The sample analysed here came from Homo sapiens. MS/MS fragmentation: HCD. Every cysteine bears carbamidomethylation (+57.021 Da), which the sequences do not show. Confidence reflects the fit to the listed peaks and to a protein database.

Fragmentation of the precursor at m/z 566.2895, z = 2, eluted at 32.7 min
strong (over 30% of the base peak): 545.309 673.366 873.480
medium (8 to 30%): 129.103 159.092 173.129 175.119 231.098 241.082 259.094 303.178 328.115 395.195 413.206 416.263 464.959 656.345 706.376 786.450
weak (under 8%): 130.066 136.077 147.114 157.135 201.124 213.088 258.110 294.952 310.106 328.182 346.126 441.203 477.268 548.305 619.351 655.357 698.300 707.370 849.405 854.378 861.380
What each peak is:
- y1+, 175.119
- y2+, 303.178
- y3+, 416.263
- y4+, 545.309
- y5+, 673.366
- y6+, 786.450
- y7+, 873.480
- b2+, 259.094
- b3+, 346.126
- y5-H2O+, 655.357
- y5-NH3+, 656.345
- y5-H2O++, 328.182
- b2-H2O+, 241.082
- b3-H2O+, 328.115
- b4-H2O+, 441.203
- b6-H2O+, 698.300
- a2+, 231.098
- internal SI-CO, 173.129
- internal SI, 201.124
- internal QE, 258.110
Peptide call: EESIQEIQR
ID confidence: secure
PTMs: none | Precursor error: +6.8 ppm | Intensity explained: 74% | Protein match: Zinc finger protein DPF3 (DPF3, Q92784) | Organism: Homo sapiens | Order not fixed by the main ion series: none